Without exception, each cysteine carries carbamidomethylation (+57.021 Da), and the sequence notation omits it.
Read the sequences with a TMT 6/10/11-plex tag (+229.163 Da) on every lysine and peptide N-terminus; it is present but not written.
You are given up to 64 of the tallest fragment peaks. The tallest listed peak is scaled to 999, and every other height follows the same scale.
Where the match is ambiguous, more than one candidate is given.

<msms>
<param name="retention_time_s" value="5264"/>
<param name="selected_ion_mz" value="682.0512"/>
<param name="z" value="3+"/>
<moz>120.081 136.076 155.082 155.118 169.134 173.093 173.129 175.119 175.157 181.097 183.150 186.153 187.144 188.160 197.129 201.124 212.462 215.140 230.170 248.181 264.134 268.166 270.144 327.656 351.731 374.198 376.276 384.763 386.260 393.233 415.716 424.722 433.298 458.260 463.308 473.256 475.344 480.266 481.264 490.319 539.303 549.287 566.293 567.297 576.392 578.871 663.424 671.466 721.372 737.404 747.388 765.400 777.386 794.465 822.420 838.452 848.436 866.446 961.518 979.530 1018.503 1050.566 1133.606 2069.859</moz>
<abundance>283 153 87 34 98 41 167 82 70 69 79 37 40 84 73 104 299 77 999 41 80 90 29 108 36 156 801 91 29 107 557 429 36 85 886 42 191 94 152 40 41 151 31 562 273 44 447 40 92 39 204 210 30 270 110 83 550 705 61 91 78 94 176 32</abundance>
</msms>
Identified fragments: 376.28 = y1 +K; 463.31 = y2 +S; 576.39 = y3 +L; 663.42 = y4 +S; 794.47 = y5 +M; 393.23 = b1 +Y; 480.27 = b2 +S; 567.30 = b3 +S; 765.40 = b5 +PT; 866.45 = b6 +T; 979.53 = b7 +I; 1050.57 = b8 +A; 549.29 = b3-H2O; 747.39 = b5-H2O; 848.44 = b6-H2O; 961.52 = b7-H2O; 1133.61 = b9-H2O; 539.30 = a3; 737.40 = a5; 838.45 = a6; 155.08 = int AT-H2O; 173.09 = int AT; 173.13 = int TV-CO; 187.14 = int TI-CO; 197.13 = int TI-H2O; 201.12 = int TV; 215.14 = int TI; 136.08 = imm. Y; 230.17 = whole tag
Peptide: YSSPTTIATVMSLSK - very high, 99%
PTMs: only the fixed ones
Calculated monoisotopic mass: 2043.1328 Da
Backbone bonds with an ion: 12 of 14
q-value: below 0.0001
Protein's organism: Mus musculus
Residues the ladder does not order: P4-T5, T9-V10

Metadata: Sampled organism(s): Mus musculus. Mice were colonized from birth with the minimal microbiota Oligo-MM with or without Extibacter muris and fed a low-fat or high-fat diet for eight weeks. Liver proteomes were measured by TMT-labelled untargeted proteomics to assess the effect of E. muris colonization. Experimental condition: material: liver. The protease used was trypsin. Instrument | Q Exactive HF.